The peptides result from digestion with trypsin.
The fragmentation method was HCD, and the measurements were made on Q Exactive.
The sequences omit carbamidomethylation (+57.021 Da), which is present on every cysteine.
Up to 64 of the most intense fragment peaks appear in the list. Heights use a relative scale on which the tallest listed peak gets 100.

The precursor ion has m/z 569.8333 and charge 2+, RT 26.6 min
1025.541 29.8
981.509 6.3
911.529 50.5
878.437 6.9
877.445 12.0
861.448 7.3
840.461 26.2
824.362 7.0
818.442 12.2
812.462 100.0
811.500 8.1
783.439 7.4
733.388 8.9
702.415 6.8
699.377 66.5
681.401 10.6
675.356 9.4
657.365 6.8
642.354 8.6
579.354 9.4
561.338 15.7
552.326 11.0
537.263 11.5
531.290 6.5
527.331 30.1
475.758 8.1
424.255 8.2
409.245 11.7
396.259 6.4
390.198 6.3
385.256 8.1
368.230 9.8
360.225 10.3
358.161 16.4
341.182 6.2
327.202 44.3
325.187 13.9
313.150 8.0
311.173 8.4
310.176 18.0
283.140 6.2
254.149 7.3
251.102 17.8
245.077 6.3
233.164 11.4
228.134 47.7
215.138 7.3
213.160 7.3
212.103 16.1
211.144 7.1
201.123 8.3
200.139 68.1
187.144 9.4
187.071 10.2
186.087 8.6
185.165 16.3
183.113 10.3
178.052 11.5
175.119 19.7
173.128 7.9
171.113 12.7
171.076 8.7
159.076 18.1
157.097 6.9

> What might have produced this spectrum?
NLVIGDAAPLR
Estimated confidence: 0.99
Alternative assignments: none in contention

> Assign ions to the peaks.
y8+ (812.462) | a2+ (200.139) | y7+ (699.377) | y9+ (911.529) | b2+ (228.134) | b3+ (327.202) | y5+ (527.331) | y1+ (175.119) | DA-CO internal (159.076) | b3-NH3+ (310.176) | LV-CO internal (185.165) | IG internal (171.113) | DA internal (187.071) | y3-NH3+ (368.230) | y6+ (642.354) | y3+ (385.256) | LV internal (213.160) | PL internal (211.144)

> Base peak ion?
m/z 812.462 is due to y8+, that is, the last 8 residues (IGDAAPLR), charge 1+.

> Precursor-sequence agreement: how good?
Calculated m/z 569.8326 implies an error of +1.3 ppm.

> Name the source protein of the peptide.
Uncharacterized transporter C5D6.04-like isoform X1 (LOC104211907, A0A1U7VAP6, Nicotiana sylvestris), residues 275 to 285 (shared; other genes: 1).

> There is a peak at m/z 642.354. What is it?
The identity of the m/z 642.354 peak is y6+: the last 6 residues (DAAPLR), charge 1+.